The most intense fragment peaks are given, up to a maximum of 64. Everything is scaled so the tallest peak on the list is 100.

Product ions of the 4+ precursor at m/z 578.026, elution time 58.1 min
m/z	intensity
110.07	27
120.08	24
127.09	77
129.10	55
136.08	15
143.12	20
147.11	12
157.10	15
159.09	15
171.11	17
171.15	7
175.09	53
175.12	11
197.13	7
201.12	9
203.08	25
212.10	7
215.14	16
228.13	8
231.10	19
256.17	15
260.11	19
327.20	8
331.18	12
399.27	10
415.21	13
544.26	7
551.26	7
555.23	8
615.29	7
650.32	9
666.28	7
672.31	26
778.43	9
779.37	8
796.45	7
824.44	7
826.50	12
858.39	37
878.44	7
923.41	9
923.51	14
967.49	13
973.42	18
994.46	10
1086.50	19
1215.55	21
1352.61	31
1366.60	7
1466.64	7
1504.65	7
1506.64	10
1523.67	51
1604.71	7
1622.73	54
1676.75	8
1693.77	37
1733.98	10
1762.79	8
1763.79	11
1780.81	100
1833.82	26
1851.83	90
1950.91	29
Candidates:
1. AMGVVASAVGNHELDWGAEHMK (99%)
Modified residues: none | Chemical formula: C99H153N29O31S2 | Theoretical neutral mass: 2308.0729 Da | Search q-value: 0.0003 | Measured neutral mass: 2308.075 Da | Order not fixed by the main ion series: A1-M2, H20-M21
Peak annotations:
147.11,y1
415.21,y3
544.26,y4
615.29,y5
672.31,y6
858.39,y7
973.42,y8
1086.50,y9
1215.55,y10
1352.61,y11
1466.64,y12
1523.67,y13
1622.73,y14
1693.77,y15
1780.81,y16
1851.83,y17
1950.91,y18
203.08,b2
260.11,b3
129.10,y1-H2O
1506.64,y13-NH3
1604.71,y14-H2O
1762.79,y16-H2O
1763.79,y16-NH3
1833.82,y17-H2O
175.09,a2
143.12,int. VA-CO
157.10,int. GV
171.11,int. VA
228.13,int. AVG
256.17,int. GVV
327.20,int. GVVA
110.07,Imm-H
159.09,Imm-W

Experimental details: Enzyme used for proteolysis: trypsin. Run on Orbitrap Exploris 480.